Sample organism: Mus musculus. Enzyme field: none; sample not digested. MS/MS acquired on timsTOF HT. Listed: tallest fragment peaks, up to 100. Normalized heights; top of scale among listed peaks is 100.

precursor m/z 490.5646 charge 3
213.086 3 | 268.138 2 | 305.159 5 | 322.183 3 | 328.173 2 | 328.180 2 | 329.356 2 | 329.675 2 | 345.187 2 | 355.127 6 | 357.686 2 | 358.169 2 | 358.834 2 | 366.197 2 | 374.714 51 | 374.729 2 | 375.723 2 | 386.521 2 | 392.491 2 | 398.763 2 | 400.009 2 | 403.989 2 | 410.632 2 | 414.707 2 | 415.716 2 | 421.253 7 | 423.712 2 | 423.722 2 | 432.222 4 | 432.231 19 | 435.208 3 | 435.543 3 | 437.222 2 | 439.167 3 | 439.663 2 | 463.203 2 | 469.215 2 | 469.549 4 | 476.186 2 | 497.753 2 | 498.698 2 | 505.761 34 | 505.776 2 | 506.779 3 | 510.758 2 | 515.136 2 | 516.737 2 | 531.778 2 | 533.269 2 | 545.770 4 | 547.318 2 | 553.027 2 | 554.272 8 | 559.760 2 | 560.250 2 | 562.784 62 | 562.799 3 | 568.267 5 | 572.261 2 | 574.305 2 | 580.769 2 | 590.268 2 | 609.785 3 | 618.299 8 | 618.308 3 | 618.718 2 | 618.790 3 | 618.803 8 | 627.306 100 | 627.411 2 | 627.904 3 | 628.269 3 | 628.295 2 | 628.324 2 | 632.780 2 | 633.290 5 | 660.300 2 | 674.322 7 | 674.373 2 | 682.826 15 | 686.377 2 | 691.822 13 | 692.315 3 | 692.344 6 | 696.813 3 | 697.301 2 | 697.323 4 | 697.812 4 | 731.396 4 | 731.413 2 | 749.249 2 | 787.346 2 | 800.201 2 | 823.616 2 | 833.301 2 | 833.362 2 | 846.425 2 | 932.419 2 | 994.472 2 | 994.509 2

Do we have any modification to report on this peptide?
The answer is no.

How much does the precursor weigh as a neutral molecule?
Subtract 1.00728 from the m/z and multiply the result by 3: 1468.672 Da.

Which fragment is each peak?
322.183 is y2 +FR, 421.253 is y3 +V, 374.714 is y6^2 +GNR, 432.231 is y7^2 +D, 505.761 is y8^2 +F, 562.784 is y9^2 +N, 627.306 is y10^2 +E, 691.822 is y11^2 +E, 305.159 is y2-NH3, 674.373 is y5-NH3, 731.396 is y6-NH3, 366.197 is y6-NH3^2, 846.425 is y7-NH3, 423.712 is y7-NH3^2, 554.272 is y9-NH3^2, 618.299 is y10-H2O^2, 618.790 is y10-NH3^2, 682.826 is y11-H2O^2, 328.173 is int(GNR)

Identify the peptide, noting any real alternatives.
SEENFDGNRVFR
Est. probability: 99%
Alternatives: nothing close

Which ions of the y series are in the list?
y2, y3, y6, y7, y8, y9, y10 and y11.

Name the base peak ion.
The identity of the m/z 627.306 peak is y10^2: the last 10 residues (ENFDGNRVFR), charge 2+.